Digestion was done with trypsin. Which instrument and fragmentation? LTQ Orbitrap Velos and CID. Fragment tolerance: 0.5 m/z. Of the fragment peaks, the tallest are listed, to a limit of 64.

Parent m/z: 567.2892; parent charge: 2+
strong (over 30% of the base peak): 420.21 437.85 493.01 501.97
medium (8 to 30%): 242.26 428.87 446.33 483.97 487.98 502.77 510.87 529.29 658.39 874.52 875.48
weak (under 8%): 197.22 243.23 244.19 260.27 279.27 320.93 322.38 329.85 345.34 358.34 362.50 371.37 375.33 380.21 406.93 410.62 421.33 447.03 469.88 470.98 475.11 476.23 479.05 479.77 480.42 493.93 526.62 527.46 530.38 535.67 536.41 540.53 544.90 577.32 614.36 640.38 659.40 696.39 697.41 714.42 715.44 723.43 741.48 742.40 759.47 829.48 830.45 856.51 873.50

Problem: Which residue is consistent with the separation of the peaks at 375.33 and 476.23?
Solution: For a gap of 100.90, the match is threonine (T), with residue mass 101.05.

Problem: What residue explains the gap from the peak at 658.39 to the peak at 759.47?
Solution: Taking the difference yields 101.08, in agreement with threonine (T), residue mass 101.05.

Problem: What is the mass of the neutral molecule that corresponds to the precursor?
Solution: 1132.564 Da, obtained as 2 × (m/z − 1.00728).

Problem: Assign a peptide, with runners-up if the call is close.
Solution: [+304.2054]-DHTTDQL, near certain

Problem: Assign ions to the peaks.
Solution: 501.97 = b6++, 437.85 = b5++, 420.21 = b1, 493.01 = b6-H2O++, 874.52 = b5, 428.87 = b5-H2O++, 658.39 = b3, 242.26 = y2-H2O, 875.48 = b5 13C, 529.29 = a2, 741.48 = b4-H2O, 714.42 = y6, 640.38 = b3-H2O, 260.27 = y2, 856.51 = b5-H2O, 759.47 = b4, 421.33 = b1 13C, 659.40 = b3 13C, 697.41 = y6-NH3, 375.33 = y3, 696.39 = y6-H2O, 476.23 = y4, 742.40 = b4-H2O 13C

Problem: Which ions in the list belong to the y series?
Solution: y2, y3, y4 and y6.

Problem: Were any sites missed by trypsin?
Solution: There are none.

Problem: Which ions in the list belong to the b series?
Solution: b1, b3, b4, b5 and b6.